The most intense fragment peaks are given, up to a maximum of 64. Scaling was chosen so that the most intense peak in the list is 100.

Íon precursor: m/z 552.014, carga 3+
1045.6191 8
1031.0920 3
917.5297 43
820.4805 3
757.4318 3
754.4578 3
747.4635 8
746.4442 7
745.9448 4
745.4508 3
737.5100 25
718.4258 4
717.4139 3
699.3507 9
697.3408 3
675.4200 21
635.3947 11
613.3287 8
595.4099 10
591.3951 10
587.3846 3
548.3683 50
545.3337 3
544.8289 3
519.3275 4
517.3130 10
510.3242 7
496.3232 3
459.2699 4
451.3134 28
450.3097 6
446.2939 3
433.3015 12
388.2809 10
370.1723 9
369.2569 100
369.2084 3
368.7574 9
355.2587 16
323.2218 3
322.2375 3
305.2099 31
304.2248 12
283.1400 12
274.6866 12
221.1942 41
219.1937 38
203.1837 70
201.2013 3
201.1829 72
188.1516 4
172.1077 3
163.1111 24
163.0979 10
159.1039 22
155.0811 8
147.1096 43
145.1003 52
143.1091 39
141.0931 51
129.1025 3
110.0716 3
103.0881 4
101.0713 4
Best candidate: [+304.2054]-K[+304.2054]PGQSPK[+304.2054], 0.99
Mods: an iTRAQ 8-plex tag on the N-terminus, an iTRAQ 8-plex tag on K1 and an iTRAQ 8-plex tag on K7; Calculated mass: 1653.0342 Da; Explained intensity: 35%; Specificity: one end was not made by the enzyme; Order taken from the database: none
Ion assignments: 101.07 is Q immonium | 274.69 is y2 2+ | 283.14 is internal PGQ | 305.21 is cleaved tag | 369.26 is b1 2+ | 370.17 is internal PGQS | 433.30 is y1-H2O | 446.29 is b3 2+ | 451.31 is y1 | 459.27 is y6 2+ | 510.32 is b4 2+ | 544.83 is b5-H2O 2+ | 545.33 is b5-NH3 2+ | 548.37 is y2 | 635.39 is y3 | 737.51 is b1 | 745.45 is y4-H2O | 820.48 is y5 | 917.53 is y6

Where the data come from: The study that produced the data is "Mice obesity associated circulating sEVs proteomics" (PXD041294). The study asks how obesity changes the protein cargo of circulating small extracellular vesicles (sEVs) and how this affects breast cancer. Plasma sEVs from C57BL/6 mice fed a high fat diet or a matched control diet (4 female and 4 male each) were profiled by iTRAQ 8-plex quantitative proteomics, with all groups pooled into one labelled mixture. Sample details: organism: Mus musculus; strain: C57BL/6; material: circulating small extracellular vesicles from blood; extract: ultracentrifugation-purified small extracellular vesicles, tryptic peptides; diet: control diet and high fat diet samples mixed (iTRAQ). Proteins were subjected to digestion with trypsin. Instrument of acquisition: Q Exactive.